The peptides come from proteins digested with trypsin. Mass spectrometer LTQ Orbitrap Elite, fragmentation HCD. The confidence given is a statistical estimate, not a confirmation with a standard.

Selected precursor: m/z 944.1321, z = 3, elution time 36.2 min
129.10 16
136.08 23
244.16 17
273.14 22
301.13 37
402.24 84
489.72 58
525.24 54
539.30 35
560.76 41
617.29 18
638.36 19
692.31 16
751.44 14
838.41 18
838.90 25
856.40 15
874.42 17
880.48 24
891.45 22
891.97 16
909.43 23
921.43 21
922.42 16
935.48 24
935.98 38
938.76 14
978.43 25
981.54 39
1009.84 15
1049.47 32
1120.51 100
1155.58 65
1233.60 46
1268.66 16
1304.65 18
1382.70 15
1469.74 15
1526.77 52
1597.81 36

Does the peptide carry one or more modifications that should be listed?
Yes. To report: propionamide on C17.

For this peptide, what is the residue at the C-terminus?
Residue: lysine (K).

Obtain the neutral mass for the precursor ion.
The neutral mass is 2829.374 Da, from (m/z − 1.00728) × 3.

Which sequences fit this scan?
HYIYDTQGAAIAGSNLC[+71.0371]TEIVHPASK (prob. 0.90)

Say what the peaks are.
b10	1120.51
y4	402.24
y10	1155.58
b8++	489.72
b9++	525.24
y14	1526.77
b11	1233.60
b10++	560.76
y9	981.54
b2	301.13
y15	1597.81
y5	539.30
b9	1049.47
b8	978.43
y8	880.48
imm(Y)	136.08
a2	273.14
y17++	891.45
y6	638.36
b11++	617.29
b12	1304.65
b16++	838.41
b5	692.31
y11	1268.66
y1-H2O	129.10
y12	1382.70
y13	1469.74
y7	751.44

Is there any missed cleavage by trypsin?
No site was missed.

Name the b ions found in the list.
b2, b5, b8, b9, b10, b11, b12 and b16.